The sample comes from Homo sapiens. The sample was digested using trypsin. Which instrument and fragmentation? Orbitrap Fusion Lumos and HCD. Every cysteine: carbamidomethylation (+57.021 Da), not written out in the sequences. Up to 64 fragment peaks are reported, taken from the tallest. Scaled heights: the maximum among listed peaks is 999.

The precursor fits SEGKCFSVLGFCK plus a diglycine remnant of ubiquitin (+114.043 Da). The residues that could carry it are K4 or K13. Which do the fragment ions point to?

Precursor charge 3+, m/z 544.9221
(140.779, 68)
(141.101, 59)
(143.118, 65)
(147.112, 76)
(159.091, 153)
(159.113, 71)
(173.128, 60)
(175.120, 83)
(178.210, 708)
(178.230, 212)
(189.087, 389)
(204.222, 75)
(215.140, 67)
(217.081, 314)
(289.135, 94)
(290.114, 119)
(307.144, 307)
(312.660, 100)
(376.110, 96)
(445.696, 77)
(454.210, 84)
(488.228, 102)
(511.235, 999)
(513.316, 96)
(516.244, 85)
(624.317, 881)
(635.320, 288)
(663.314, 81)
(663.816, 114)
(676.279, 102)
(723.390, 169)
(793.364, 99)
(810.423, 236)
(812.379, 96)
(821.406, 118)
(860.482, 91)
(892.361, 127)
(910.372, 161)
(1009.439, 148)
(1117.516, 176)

K4 is the site: SEGK[GG]CFSVLGFCK. The ion evidence from y2 at 307.144, y4 at 511.235 and y5 at 624.317 matches a modified K4 and not a modification on K13.

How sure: 99%
Marked peaks: y1 147.112, y2 307.144, y3 454.210, y4 511.235, y5 624.317, y5++ 312.660, y6 723.390, y7 810.423, y9 1117.516, b2 217.081, b4 516.244, b5 676.279, b7 910.372, b8 1009.439, b11++ 663.816, y2-H2O 289.135, y2-NH3 290.114, b7-H2O 892.361, a2 189.087